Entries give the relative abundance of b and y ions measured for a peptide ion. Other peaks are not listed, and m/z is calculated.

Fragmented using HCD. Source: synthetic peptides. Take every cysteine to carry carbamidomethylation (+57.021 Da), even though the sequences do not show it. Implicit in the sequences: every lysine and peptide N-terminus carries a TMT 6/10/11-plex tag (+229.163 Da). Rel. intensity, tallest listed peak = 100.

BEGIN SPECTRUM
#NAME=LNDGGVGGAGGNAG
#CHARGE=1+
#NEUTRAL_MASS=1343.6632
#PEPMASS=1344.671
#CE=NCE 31
质荷比 | 相对强度 | 归属
---: | ---: | ---:
343.254 | 13 | b1
375.162 | 1 | y5
446.199 | 1 | y6
457.297 | 17 | b2
503.221 | 1 | y7
560.242 | 5 | y8
572.324 | 100 | b3
629.346 | 12 | b4
686.367 | 30 | b5
716.332 | 1 | y10
773.354 | 2 | y11
785.435 | 40 | b6
842.457 | 22 | b7
899.478 | 24 | b8
970.516 | 27 | b9
1002.424 | 2 | y13
1027.537 | 12 | b10
1084.558 | 10 | b11
1198.601 | 23 | b12
1269.639 | 12 | b13
END SPECTRUM

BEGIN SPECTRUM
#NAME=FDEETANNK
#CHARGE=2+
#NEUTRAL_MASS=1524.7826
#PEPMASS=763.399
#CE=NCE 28
质荷比 | 相对强度 | 归属
---: | ---: | ---:
376.276 | 33 | y1
377.239 | 34 | b1
490.319 | 20 | y2
492.266 | 100 | b2
604.362 | 26 | y3
621.308 | 37 | b3
675.399 | 31 | y4
750.351 | 42 | b4
776.446 | 47 | y5
851.398 | 24 | b5
905.489 | 38 | y6
922.436 | 22 | b6
1034.532 | 70 | y7
1036.479 | 15 | b7
1149.558 | 39 | y8
1150.521 | 18 | b8
END SPECTRUM

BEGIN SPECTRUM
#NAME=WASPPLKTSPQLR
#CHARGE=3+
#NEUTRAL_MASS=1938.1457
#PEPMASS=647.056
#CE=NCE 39
质荷比 | 相对强度 | 归属
---: | ---: | ---:
175.119 | 73 | y1
288.203 | 7 | y2
416.250 | 63 | b1
487.287 | 49 | b2
513.314 | 18 | y4
529.830 | 8 | y7^2+
574.319 | 79 | b3
586.372 | 2 | y8^2+
600.346 | 14 | y5
619.887 | 28 | b7^2+
634.898 | 20 | y9^2+
670.411 | 13 | b8^2+
683.424 | 100 | y10^2+
701.394 | 17 | y6
713.927 | 26 | b9^2+
726.940 | 34 | y11^2+
762.453 | 32 | b10^2+
826.482 | 17 | b11^2+
881.508 | 3 | b6
883.024 | 11 | b12^2+
1058.652 | 4 | y7
1171.736 | 2 | y8
1268.789 | 7 | y9
1365.842 | 7 | y10
END SPECTRUM

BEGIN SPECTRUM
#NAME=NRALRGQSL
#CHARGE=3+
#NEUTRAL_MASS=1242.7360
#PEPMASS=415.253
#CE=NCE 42
质荷比 | 相对强度 | 归属
---: | ---: | ---:
132.102 | 46 | y1
219.134 | 20 | y2
250.661 | 32 | b2^2+
286.179 | 26 | b3^2+
337.203 | 11 | y6^2+
342.721 | 27 | b4^2+
344.213 | 22 | b1
449.283 | 100 | b6^2+
450.772 | 3 | y8^2+
500.314 | 4 | b2
513.312 | 8 | b7^2+
560.315 | 13 | y5
571.351 | 2 | b3
673.399 | 8 | y6
684.435 | 10 | b4
744.436 | 15 | y7
END SPECTRUM

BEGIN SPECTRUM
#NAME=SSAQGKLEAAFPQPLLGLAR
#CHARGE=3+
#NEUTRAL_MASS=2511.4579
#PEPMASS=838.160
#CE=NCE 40
质荷比 | 相对强度 | 归属
---: | ---: | ---:
175.119 | 48 | y1
246.156 | 10 | y2
317.202 | 23 | b1
359.240 | 4 | y3
370.245 | 1 | y7^2+
404.234 | 21 | b2
416.262 | 22 | y4
475.271 | 21 | b3
482.801 | 1 | y9^2+
509.308 | 43 | b6^2+
529.346 | 14 | y5
565.850 | 24 | b7^2+
603.330 | 23 | b4
630.372 | 91 | b8^2+
642.430 | 6 | y6
660.351 | 10 | b5
665.890 | 82 | b9^2+
701.409 | 100 | b10^2+
739.482 | 61 | y7
774.943 | 64 | b11^2+
823.469 | 3 | b12^2+
867.541 | 9 | y8
887.499 | 26 | b13^2+
927.064 | 2 | y15^2+
955.575 | 7 | y16^2+
964.594 | 89 | y9
992.567 | 2 | b15^2+
1017.609 | 4 | b6
1019.604 | 3 | y17^2+
1055.123 | 2 | y18^2+
1077.620 | 2 | b17^2+
1098.639 | 4 | y19^2+
1111.662 | 24 | y10
1130.693 | 2 | b7
1169.680 | 6 | b19^2+
1182.699 | 20 | y11
1253.736 | 26 | y12
1259.736 | 6 | b8
1330.773 | 5 | b9
1382.779 | 15 | y13
1401.810 | 6 | b10
1495.863 | 11 | y14
1548.879 | 3 | b11
END SPECTRUM